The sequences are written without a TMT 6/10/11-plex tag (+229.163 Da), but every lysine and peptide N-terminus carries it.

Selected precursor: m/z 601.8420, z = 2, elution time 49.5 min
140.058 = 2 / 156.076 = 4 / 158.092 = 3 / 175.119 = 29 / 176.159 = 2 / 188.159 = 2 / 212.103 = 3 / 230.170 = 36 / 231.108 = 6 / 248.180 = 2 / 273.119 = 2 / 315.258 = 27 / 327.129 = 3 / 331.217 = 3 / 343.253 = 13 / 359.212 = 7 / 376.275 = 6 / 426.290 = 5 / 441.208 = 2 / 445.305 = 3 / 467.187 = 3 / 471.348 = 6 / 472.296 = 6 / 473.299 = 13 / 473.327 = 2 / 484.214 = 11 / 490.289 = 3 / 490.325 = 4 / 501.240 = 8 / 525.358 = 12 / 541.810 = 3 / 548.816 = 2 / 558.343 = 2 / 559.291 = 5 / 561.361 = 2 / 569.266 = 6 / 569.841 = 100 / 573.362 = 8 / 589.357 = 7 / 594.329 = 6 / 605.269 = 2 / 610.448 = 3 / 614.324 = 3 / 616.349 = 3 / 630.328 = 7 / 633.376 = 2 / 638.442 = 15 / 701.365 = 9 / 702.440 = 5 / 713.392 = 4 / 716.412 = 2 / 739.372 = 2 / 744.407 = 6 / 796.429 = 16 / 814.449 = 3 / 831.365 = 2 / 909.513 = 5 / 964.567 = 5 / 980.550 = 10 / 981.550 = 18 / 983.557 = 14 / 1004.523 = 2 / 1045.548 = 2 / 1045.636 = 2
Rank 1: IM[+15.9949]VIPNDR
Probability correct: 99%
Modifications: oxidation on M2 | Formula: C49[13C]4H92N13[15N]O15S | Calculated monoisotopic mass: 1201.6692 Da | Precursor error: +0.2 ppm | Explained intensity: 61% | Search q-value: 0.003 | Source protein: Ubiquitin carboxyl-terminal hydrolase 7 (Usp7, Q9VYQ8) | Protein's organism: Drosophila melanogaster | Neutral mass: 1201.669 Da
Identified fragments: y1-NH3 (158.09), y1 (175.12), cleaved tag (230.17), y2-NH3 (273.12), a1 (315.26), int. PND (327.13), b1 (343.25), b2-CH4SO (426.29), y4-NH3 (484.21), b2 (490.29), y4 (501.24), b3-CH4SO (525.36), a3 (561.36), prec-CH4SO++ (569.84), b3 (589.36), y5 (614.32), b4-CH4SO (638.44), b4 (702.44), y6 (713.39), y7-CH4SO (796.43), b7-CH4SO (964.57)

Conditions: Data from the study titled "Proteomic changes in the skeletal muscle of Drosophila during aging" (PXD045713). The sample originates from Drosophila melanogaster. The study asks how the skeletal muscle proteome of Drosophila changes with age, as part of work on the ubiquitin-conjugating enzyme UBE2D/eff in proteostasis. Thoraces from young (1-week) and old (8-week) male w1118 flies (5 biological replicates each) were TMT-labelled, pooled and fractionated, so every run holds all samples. Sample details: run type: fraction series; strain: w1118; material: thorax (skeletal muscle), male; mixed conditions: age 1 week and 8 weeks; fraction: 4. Protease used: trypsin. The measurements used Orbitrap Fusion as the mass spectrometer and HCD for fragmentation.